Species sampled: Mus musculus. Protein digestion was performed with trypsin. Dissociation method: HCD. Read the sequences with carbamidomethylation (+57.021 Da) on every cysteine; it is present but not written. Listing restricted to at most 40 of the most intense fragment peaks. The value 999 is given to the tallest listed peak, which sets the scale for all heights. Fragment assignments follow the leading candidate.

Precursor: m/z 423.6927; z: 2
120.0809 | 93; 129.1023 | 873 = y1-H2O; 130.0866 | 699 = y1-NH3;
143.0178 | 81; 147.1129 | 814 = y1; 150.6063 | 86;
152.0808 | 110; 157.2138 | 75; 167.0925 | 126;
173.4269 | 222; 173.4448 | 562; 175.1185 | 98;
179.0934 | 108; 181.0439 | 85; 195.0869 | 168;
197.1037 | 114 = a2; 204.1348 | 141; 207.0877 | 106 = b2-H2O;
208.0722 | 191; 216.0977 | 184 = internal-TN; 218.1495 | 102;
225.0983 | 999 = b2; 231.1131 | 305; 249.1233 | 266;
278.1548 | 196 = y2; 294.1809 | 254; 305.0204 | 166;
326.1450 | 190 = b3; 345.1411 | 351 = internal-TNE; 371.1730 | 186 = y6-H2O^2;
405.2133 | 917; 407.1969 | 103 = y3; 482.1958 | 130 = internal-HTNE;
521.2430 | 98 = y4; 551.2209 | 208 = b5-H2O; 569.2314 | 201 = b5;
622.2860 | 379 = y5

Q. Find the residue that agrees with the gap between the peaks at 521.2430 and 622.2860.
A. Peak-to-peak difference 101.0430; matches threonine (T), residue mass 101.0477.

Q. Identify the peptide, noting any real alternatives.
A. SHTNEMK, firm

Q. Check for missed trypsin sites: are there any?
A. There are none.